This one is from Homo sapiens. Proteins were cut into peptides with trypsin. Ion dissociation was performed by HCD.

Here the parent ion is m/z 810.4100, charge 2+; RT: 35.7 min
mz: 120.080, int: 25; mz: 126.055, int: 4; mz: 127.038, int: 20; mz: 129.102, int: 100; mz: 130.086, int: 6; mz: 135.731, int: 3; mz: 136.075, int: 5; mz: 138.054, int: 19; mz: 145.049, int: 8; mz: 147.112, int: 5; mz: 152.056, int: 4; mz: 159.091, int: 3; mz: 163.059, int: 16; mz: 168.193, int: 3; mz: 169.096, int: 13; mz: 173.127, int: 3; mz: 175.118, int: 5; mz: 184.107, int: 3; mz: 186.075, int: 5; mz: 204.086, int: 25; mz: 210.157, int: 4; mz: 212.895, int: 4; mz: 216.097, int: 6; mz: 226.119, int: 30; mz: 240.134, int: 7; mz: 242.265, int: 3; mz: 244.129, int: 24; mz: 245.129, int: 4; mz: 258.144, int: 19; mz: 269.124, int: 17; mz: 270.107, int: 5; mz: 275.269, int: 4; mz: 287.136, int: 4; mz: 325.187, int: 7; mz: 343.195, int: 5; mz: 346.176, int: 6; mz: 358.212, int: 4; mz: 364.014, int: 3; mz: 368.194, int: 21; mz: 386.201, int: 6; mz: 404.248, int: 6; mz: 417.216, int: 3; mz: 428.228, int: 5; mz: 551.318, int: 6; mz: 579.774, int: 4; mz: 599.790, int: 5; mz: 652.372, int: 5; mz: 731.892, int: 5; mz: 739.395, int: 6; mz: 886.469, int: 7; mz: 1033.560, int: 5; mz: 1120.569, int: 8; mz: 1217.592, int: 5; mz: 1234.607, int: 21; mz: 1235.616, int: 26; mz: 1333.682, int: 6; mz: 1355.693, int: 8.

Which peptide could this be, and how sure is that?
- [Carbamyl]-DKVNSFFSTFKEK (0.99)

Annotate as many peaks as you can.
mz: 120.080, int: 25 imm F; mz: 126.055, int: 4 none; mz: 127.038, int: 20 none; mz: 129.102, int: 100 y1-H2O; mz: 130.086, int: 6 y1-NH3; mz: 135.731, int: 3 none; mz: 136.075, int: 5 none; mz: 138.054, int: 19 none; mz: 145.049, int: 8 none; mz: 147.112, int: 5 y1; mz: 152.056, int: 4 none; mz: 159.091, int: 3 none; mz: 163.059, int: 16 none; mz: 168.193, int: 3 none; mz: 169.096, int: 13 none; mz: 173.127, int: 3 none; mz: 175.118, int: 5 none; mz: 184.107, int: 3 none; mz: 186.075, int: 5 none; mz: 204.086, int: 25 none; mz: 210.157, int: 4 none; mz: 212.895, int: 4 none; mz: 216.097, int: 6 none; mz: 226.119, int: 30 none; mz: 240.134, int: 7 none; mz: 242.265, int: 3 none; mz: 244.129, int: 24 none; mz: 245.129, int: 4 none; mz: 258.144, int: 19 y2-H2O; mz: 269.124, int: 17 b2-H2O; mz: 270.107, int: 5 b2-NH3; mz: 275.269, int: 4 none; mz: 287.136, int: 4 b2; mz: 325.187, int: 7 none; mz: 343.195, int: 5 none; mz: 346.176, int: 6 none; mz: 358.212, int: 4 a3; mz: 364.014, int: 3 none; mz: 368.194, int: 21 b3-H2O; mz: 386.201, int: 6 b3; mz: 404.248, int: 6 y3; mz: 417.216, int: 3 none; mz: 428.228, int: 5 none; mz: 551.318, int: 6 y4; mz: 579.774, int: 4 none; mz: 599.790, int: 5 b10-H2O++; mz: 652.372, int: 5 y5; mz: 731.892, int: 5 none; mz: 739.395, int: 6 y6; mz: 886.469, int: 7 y7; mz: 1033.560, int: 5 none; mz: 1120.569, int: 8 y9; mz: 1217.592, int: 5 y10-NH3; mz: 1234.607, int: 21 y10; mz: 1235.616, int: 26 y10 isotope; mz: 1333.682, int: 6 y11; mz: 1355.693, int: 8 none.

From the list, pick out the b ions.
b2 and b3.

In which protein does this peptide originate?
Apolipoprotein A-IV (APOA4, P06727), residues 349 to 361.

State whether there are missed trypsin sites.
2 altogether: after K2 and K11.